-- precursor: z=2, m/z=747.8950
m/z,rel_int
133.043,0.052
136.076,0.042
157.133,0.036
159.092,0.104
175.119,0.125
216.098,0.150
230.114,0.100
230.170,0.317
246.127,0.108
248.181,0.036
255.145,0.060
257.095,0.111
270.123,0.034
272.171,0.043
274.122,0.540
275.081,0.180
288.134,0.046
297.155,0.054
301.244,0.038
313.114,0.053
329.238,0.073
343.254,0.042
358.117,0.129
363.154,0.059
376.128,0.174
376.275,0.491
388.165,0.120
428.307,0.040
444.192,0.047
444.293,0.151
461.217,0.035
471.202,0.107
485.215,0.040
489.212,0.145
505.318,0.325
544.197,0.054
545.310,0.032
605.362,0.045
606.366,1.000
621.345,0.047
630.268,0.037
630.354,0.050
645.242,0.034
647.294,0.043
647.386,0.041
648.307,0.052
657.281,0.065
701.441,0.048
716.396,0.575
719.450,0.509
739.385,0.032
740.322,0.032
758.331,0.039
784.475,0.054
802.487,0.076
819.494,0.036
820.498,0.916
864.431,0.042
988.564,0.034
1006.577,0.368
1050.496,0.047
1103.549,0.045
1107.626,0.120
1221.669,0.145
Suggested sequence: IC[+57.0215]NTWTITEK[+229.1629]
ID confidence: 99%
Alternatives: none close
Molecular formula: C63[13C]4H108N15[15N]O20S
Error: +0.2 ppm
Bonds covered: 8 of 9
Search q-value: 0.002
Precursor neutral mass: 1493.775 Da
Explained peaks:
- y1, 376.275
- y2, 505.318
- y3, 606.366
- y4, 719.450
- y5, 820.498
- y6, 1006.577
- y7, 1107.626
- y8, 1221.669
- b2, 274.122
- b3, 388.165
- b4, 489.212
- y4-H2O, 701.441
- y5-H2O, 802.487
- y6-H2O, 988.564
- y7-H2O++, 545.310
- b4-H2O, 471.202
- b5-H2O, 657.281
- b6-H2O, 758.331
- a2, 246.127
- a4, 461.217
- prec-NH3++, 739.385
- internal NT, 216.098
- internal TW-H2O, 270.123
- internal C[+57.0215]N, 275.081
- internal TW, 288.134
- internal C[+57.0215]NT-H2O, 358.117
- internal C[+57.0215]NT, 376.128
- imm(C(cam)), 133.043
- imm(W), 159.092
- cleaved tag, 230.170

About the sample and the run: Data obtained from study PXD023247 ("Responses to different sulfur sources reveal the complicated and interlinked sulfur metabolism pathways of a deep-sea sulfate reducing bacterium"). Derived from Oceanidesulfovibrio marinus. Sample details: run type: fraction series; strain: CS1; material: cells. Enzyme used for proteolysis: trypsin. Instrument used: Q Exactive Plus. Fragmentation used: HCD.